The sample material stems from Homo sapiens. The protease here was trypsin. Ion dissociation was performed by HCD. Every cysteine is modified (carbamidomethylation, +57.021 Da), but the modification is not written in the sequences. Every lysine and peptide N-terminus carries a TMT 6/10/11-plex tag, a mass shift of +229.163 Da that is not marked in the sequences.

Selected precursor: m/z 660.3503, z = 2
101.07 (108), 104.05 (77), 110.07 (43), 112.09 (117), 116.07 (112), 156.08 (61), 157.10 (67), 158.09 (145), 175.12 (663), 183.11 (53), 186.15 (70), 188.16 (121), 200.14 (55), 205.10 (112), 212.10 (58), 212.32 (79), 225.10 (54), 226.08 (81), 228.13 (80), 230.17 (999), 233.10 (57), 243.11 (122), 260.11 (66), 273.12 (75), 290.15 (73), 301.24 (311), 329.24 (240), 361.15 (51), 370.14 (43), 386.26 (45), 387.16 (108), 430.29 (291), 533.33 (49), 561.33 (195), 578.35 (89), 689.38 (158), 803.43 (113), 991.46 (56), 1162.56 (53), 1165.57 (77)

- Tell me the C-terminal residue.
  The residue is arginine (R).

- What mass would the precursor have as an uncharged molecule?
  Taking the proton mass 1.00728 off the m/z and then multiplying by 2 gives 1318.686 Da.

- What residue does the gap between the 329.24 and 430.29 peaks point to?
  The gap amounts to 101.05; the matching residue is threonine (T) at residue mass 101.05.

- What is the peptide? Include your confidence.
    VTMQNLNDR | high, 99%

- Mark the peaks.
  175.12 y1, 290.15 y2, 991.46 y8, 329.24 b1, 430.29 b2, 561.33 b3, 689.38 b4, 803.43 b5, 158.09 y1-NH3, 273.12 y2-NH3, 387.16 y3-NH3, 301.24 a1, 533.33 a3, 200.14 int(NL-CO), 205.10 int(TM-CO), 228.13 int(NL), 233.10 int(TM), 243.11 int(QN), 260.11 int(MQ), 361.15 int(TMQ), 101.07 immonium Q, 104.05 immonium M, 112.09 immonium R-NH3, 230.17 cleaved tag

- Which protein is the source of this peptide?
  Keratin, type I cytoskeletal 25 (KRT25, Q7Z3Z0), residues 81 to 89 (not unique: other genes encoding it, 6).

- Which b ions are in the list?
  b1, b2, b3, b4 and b5.

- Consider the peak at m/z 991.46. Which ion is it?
  The peak at m/z 991.46 is assigned to y8, which represents the last 8 residues (TMQNLNDR), charge 1+.